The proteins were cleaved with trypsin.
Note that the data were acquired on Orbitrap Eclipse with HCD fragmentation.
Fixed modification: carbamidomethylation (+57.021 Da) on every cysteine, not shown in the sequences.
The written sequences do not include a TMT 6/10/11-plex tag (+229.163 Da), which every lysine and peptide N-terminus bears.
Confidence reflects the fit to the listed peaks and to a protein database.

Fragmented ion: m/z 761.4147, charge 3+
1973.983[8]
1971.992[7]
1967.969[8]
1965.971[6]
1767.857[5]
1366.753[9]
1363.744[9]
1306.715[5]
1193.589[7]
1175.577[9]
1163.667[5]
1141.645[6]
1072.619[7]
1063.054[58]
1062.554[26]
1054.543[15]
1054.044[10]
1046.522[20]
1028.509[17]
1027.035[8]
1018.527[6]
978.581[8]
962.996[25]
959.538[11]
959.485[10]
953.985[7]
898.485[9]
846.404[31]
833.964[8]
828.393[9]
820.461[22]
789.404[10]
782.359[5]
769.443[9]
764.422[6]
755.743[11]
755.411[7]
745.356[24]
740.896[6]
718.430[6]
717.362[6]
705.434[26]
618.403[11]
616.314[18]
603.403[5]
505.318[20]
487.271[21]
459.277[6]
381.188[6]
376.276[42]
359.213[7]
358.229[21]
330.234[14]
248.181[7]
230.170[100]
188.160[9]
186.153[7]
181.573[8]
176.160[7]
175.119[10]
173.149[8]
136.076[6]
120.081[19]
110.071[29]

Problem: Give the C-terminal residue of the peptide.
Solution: K, lysine.

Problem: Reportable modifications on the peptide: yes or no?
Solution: No reportable modification.

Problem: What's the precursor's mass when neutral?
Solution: Evaluating 3 × (m/z − 1.00728) gives 2281.222 Da.

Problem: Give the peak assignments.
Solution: y1 +K at 376.276; y2 +E at 505.318; y3 +L at 618.403; y4 +S at 705.434; y5 +D at 820.461; y11 2+ at 769.443; y12 2+ +E at 833.964; y13 2+ +E at 898.485; b1 +Q at 358.229; b2 +E at 487.271; b3 +E at 616.314; b4 +E at 745.356; b5 +T at 846.404; b6 +L at 959.485; b7 +S at 1046.522; b8 +F at 1193.589; b11 2+ +IRD at 789.404; b14 2+ +SLE at 953.985; y6-NH3 at 959.538; y7-NH3 at 1072.619; y9-NH3 at 1306.715; b5-H2O at 828.393; b7-H2O at 1028.509; b8-H2O at 1175.577; a1 at 330.234; a2 at 459.277; a4 at 717.362; a7 at 1018.527; parent-H2O 3+ at 755.411; parent-NH3 3+ at 755.743; Imm-F at 120.081; tag ion at 230.170

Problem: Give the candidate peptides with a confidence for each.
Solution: QEEETLSFIRDSLEK
Estimated confidence: confident